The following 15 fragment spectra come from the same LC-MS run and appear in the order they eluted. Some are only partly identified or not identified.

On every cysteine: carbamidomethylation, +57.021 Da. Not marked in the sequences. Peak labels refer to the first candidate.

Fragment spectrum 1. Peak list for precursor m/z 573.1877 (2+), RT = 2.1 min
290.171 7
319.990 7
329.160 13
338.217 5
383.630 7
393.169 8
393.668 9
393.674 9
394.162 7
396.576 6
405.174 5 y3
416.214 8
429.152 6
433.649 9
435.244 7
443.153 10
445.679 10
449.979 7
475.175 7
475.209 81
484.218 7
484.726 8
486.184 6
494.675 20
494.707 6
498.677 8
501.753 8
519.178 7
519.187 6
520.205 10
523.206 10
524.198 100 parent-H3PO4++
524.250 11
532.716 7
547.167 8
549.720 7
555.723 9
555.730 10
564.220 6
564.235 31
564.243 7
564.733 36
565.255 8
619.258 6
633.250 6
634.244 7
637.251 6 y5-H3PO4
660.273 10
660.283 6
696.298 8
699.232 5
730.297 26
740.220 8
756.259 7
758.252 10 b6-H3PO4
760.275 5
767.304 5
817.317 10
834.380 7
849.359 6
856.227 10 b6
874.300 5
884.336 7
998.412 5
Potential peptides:
1) S[Phospho]RSS[Phospho]YDDR: speculative
2) SRS[Phospho]S[Phospho]YDDR: speculative
3) SRSS[Phospho]Y[Phospho]DDR: speculative
4) S[Phospho]RS[Phospho]SYDDR: speculative
Same sequence; the site is what is uncertain.
Precursor neutral mass: 1144.361 Da

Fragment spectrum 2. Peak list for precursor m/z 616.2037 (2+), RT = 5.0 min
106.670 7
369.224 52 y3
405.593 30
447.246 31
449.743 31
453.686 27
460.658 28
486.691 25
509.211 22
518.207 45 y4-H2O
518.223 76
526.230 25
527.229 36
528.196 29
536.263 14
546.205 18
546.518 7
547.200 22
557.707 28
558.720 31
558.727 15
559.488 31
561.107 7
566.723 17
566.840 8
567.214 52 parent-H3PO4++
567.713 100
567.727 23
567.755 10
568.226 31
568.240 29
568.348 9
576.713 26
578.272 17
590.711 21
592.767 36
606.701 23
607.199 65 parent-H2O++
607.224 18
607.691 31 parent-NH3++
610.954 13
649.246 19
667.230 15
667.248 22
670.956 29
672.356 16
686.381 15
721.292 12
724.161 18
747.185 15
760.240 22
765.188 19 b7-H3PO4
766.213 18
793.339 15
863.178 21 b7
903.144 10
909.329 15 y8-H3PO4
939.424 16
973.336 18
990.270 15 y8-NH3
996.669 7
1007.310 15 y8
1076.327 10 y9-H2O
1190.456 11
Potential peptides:
1) HSCS[Phospho]GSS[Phospho]PPR: speculative
2) HSCSGS[Phospho]S[Phospho]PPR: speculative
3) HSCS[Phospho]GS[Phospho]SPPR: speculative
Same sequence; the site is what is uncertain.
Precursor neutral mass: 1230.393 Da

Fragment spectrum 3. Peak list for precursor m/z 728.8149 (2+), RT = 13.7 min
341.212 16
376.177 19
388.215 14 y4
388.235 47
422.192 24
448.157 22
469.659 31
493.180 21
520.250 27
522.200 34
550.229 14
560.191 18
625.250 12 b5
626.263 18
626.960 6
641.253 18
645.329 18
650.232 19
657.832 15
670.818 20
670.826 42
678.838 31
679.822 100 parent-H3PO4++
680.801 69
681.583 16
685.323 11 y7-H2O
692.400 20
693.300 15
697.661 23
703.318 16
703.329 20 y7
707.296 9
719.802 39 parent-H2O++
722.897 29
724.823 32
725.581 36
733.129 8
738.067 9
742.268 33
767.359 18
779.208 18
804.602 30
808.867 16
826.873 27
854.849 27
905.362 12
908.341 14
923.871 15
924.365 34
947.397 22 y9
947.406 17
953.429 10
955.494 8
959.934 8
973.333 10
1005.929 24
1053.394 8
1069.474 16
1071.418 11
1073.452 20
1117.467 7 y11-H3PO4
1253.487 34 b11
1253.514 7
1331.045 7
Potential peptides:
1) KLTS[Phospho]DEEGEPSGK: fair
2) KLT[Phospho]SDEEGEPSGK: speculative
Same sequence; the site is what is uncertain.
Protein's organism: Homo sapiens
Precursor neutral mass: 1455.615 Da

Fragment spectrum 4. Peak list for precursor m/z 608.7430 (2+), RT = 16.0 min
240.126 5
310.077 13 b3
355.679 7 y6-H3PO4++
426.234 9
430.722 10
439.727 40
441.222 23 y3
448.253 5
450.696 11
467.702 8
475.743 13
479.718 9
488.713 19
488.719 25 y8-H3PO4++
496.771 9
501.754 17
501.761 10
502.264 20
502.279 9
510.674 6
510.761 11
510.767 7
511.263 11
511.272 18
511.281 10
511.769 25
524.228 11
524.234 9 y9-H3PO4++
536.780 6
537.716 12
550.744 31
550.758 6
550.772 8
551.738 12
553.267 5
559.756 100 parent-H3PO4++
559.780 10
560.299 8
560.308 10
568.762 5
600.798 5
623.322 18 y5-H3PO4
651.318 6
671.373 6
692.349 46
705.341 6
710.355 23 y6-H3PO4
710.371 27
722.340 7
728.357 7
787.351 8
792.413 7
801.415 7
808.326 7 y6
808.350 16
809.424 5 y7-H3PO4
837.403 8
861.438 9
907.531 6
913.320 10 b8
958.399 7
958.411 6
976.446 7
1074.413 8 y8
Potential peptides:
1) AAS[Phospho]VSS[Phospho]LHER: good
2) AAS[Phospho]VS[Phospho]SLHER: speculative
Same sequence; the site is what is uncertain.
Cleavages seen: 5 of 9
Protein's organism: Homo sapiens
Precursor neutral mass: 1215.471 Da

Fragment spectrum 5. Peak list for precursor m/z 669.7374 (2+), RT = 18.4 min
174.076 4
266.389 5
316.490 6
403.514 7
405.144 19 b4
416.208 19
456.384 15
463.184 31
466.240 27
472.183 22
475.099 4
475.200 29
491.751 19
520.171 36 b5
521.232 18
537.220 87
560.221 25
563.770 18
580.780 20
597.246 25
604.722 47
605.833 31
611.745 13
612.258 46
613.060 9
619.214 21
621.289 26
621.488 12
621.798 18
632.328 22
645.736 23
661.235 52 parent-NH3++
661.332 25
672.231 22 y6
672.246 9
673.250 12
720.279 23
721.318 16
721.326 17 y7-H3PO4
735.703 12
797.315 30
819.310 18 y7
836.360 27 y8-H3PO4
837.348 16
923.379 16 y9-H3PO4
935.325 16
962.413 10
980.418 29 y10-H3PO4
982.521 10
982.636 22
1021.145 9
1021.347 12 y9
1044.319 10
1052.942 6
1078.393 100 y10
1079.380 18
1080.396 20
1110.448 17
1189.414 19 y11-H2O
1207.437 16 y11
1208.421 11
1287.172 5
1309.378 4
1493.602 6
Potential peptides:
1) MEGSDFESS[Phospho]GGR: tentative
2) MEGSDFES[Phospho]SGGR: tentative
Same sequence; the site is what is uncertain.
Protein's organism: Homo sapiens
Precursor neutral mass: 1337.460 Da

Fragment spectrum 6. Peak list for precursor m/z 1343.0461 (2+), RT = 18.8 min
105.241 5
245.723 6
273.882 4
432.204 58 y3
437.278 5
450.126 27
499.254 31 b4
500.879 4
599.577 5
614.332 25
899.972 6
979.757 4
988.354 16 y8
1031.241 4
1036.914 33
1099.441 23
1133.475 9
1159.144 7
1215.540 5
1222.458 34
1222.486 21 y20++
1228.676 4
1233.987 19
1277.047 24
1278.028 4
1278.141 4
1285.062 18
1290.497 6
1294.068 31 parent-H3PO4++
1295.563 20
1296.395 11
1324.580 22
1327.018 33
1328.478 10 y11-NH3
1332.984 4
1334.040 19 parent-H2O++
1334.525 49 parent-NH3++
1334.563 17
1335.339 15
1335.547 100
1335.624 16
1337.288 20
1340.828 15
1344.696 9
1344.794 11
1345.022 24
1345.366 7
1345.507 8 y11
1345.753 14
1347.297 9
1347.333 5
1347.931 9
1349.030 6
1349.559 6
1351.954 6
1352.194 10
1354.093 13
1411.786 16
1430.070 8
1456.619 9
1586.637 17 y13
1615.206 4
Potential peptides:
1) QLQEDQENNLQDNQTSNSS[Phospho]PCR: fair
2) QLQEDQENNLQDNQTSNS[Phospho]SPCR: speculative
Same sequence; the site is what is uncertain.
Protein's organism: Homo sapiens
Precursor neutral mass: 2684.078 Da

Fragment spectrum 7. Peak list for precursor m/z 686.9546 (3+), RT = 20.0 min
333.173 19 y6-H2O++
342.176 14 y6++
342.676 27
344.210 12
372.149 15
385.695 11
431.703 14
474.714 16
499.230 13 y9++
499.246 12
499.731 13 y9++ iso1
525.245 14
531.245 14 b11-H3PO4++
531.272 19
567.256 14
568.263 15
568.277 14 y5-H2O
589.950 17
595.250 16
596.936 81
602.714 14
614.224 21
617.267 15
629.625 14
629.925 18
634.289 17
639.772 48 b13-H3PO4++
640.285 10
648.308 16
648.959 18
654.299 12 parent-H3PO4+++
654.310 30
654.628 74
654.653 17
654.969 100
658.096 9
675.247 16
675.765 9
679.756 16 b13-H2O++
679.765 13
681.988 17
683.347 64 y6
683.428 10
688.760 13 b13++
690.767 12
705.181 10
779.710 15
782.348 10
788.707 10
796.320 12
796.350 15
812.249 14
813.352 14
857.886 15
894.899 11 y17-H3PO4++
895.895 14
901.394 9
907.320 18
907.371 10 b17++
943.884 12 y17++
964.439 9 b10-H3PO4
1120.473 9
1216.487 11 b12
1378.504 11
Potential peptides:
1) ATPGHTGCLS[Phospho]PGCPDQPAR: fair
2) ATPGHT[Phospho]GCLSPGCPDQPAR: speculative
Same sequence; the site is what is uncertain.
Protein's organism: Homo sapiens
Precursor neutral mass: 2057.842 Da

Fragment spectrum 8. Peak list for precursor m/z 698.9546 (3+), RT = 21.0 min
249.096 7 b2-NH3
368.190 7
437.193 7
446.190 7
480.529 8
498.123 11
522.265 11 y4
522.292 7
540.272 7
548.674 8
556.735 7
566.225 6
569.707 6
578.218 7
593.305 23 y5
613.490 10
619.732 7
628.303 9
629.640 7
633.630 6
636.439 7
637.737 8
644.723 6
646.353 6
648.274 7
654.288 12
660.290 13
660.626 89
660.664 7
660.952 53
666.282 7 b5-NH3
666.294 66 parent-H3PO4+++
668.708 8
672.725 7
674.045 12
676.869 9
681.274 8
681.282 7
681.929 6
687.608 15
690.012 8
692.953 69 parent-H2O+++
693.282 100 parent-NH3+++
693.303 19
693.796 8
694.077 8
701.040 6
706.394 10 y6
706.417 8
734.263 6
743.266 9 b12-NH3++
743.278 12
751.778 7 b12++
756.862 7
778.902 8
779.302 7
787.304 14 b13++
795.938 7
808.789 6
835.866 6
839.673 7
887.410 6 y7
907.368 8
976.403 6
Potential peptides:
1) QHCRTPSSSS[Phospho]T[Phospho]LAYSPR: speculative
2) QHCRTPSSS[Phospho]ST[Phospho]LAYSPR: speculative
3) QHCRTPSS[Phospho]SST[Phospho]LAYSPR: speculative
4) QHCRTPSSS[Phospho]S[Phospho]TLAYSPR: speculative
Same sequence; the site is what is uncertain.
Precursor neutral mass: 2093.842 Da

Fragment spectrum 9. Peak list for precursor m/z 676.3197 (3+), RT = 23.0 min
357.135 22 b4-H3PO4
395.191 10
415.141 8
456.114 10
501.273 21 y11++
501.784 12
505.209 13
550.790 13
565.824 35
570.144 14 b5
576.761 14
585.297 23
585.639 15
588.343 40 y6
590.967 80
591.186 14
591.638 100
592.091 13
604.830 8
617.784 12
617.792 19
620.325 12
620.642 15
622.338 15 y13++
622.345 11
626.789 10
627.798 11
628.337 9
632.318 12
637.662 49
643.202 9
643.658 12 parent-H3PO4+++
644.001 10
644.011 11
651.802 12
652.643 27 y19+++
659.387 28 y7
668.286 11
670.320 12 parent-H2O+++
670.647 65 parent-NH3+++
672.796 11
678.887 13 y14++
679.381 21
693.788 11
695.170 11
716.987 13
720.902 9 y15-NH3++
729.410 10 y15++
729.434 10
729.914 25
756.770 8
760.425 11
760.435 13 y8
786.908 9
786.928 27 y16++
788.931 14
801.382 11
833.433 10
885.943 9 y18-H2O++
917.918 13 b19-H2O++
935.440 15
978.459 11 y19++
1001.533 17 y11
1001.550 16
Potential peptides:
1) AS[Phospho]SEDTLNKPGSTAASGVVR: tentative
2) ASS[Phospho]EDTLNKPGSTAASGVVR: tentative
Same sequence; the site is what is uncertain.
Protein's organism: Homo sapiens
Precursor neutral mass: 2025.937 Da

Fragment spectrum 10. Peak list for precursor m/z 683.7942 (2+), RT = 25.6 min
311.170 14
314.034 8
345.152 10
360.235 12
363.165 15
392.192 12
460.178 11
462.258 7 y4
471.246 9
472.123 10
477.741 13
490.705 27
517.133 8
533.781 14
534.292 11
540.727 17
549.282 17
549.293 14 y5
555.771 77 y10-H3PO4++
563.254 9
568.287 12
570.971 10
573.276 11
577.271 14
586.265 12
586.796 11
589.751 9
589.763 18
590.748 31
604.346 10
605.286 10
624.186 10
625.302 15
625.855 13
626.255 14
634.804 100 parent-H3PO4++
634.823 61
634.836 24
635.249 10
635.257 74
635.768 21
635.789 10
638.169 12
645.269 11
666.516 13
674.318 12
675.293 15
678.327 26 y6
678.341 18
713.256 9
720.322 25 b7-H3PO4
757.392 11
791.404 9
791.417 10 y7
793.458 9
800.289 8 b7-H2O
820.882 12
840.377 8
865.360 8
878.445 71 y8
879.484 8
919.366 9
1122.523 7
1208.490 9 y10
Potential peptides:
1) SAS[Phospho]YSLESTDVK: fair
2) S[Phospho]ASYSLESTDVK: speculative
Same sequence; the site is what is uncertain.
Protein's organism: Homo sapiens
Precursor neutral mass: 1365.574 Da

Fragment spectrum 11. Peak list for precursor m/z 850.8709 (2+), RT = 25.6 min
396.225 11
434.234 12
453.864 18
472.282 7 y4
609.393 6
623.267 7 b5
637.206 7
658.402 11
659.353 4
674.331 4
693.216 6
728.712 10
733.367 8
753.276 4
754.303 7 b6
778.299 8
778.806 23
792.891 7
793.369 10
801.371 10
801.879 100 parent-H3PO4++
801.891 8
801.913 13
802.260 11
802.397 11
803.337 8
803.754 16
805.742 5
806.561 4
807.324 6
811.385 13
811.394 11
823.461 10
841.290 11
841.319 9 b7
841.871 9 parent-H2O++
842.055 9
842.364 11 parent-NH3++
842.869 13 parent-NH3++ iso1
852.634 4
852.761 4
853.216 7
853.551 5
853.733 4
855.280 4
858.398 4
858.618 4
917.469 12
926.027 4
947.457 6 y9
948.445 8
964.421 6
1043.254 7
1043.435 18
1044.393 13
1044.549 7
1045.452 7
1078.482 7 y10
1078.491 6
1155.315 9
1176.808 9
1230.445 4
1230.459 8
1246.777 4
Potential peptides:
1) RGS[Phospho]LEMSSDGEPLSR: fair
Precursor neutral mass: 1699.727 Da

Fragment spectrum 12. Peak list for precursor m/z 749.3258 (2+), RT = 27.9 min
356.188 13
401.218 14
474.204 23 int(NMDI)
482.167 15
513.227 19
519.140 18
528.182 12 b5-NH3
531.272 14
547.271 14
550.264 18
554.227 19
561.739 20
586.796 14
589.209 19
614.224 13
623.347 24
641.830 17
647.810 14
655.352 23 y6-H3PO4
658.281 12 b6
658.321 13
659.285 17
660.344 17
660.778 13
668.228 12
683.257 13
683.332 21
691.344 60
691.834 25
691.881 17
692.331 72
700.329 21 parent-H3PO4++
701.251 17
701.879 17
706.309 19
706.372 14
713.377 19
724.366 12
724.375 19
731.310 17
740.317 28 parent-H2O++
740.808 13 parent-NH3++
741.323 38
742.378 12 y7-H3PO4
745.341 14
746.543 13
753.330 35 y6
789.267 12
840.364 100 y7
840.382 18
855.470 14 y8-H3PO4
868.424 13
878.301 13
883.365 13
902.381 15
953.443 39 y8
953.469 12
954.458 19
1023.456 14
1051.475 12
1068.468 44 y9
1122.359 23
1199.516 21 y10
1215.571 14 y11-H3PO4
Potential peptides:
1) SPNMDISSS[Phospho]PNIR: good
2) SPNMDISS[Phospho]SPNIR: speculative
Same sequence; the site is what is uncertain.
Cleavages seen: 5 of 12
Protein's organism: Homo sapiens
Precursor neutral mass: 1496.637 Da

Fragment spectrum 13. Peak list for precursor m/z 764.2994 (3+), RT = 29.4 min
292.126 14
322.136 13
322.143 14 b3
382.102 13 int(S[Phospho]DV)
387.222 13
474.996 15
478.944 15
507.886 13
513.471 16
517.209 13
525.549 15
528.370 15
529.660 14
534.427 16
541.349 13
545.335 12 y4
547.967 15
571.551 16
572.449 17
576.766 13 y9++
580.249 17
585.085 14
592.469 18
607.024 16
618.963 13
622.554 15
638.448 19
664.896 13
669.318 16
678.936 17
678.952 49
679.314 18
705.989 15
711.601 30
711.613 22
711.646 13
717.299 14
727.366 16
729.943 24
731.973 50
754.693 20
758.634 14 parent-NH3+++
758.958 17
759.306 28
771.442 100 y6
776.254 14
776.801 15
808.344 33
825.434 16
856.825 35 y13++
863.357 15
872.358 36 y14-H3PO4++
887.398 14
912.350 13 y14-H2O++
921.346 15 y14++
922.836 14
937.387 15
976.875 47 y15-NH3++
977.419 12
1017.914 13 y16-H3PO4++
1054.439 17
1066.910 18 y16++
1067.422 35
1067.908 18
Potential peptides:
1) SAYQEY[Phospho]DSDS[Phospho]DVPEELKR: tentative
2) SAYQEYDS[Phospho]DS[Phospho]DVPEELKR: speculative
3) SAYQEY[Phospho]DS[Phospho]DSDVPEELKR: speculative
Same sequence; the site is what is uncertain.
Protein's organism: Homo sapiens
Precursor neutral mass: 2289.876 Da

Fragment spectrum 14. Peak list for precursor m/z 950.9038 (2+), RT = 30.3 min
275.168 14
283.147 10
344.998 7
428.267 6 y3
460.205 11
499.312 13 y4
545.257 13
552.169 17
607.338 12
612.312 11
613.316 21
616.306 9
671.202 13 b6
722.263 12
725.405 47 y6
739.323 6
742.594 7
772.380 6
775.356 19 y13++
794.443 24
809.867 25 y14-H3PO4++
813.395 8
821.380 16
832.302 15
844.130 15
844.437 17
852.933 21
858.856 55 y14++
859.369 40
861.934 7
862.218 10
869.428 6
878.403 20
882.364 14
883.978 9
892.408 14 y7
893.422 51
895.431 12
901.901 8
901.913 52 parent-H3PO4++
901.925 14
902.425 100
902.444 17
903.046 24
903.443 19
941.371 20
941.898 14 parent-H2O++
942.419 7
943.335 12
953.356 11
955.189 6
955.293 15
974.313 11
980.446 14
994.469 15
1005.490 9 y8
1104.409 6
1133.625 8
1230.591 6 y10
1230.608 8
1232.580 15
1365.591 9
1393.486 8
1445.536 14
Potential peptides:
1) SPS[Phospho]FGDPQLS[Phospho]PEARPR: fair
2) S[Phospho]PSFGDPQLS[Phospho]PEARPR: speculative
Same sequence; the site is what is uncertain.
Protein's organism: Homo sapiens
Precursor neutral mass: 1899.793 Da

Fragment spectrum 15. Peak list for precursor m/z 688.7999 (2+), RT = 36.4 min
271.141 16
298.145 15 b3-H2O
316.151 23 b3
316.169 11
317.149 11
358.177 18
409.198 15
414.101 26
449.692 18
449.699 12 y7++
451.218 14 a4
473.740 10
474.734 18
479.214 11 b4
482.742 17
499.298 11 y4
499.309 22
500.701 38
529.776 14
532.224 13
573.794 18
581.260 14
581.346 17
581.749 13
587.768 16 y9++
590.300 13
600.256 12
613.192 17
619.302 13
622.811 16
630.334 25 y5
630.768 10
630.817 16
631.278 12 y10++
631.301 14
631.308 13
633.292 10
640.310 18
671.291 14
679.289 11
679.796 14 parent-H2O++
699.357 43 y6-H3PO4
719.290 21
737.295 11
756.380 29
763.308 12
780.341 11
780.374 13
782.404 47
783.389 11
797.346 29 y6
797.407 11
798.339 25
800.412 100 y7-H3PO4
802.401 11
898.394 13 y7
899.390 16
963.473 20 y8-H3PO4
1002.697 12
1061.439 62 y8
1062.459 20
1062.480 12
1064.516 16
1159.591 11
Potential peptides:
1) DSLYTS[Phospho]MPNLR: firm
Cleavages seen: 7 of 10
Protein's organism: Homo sapiens
Precursor neutral mass: 1375.585 Da

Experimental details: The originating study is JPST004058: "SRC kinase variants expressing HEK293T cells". The specimen is from Homo sapiens. Experimental condition: strain: HEK293T; material: cell lysate; extract: TiO2 phosphopeptide enrichment. Digested with trypsin.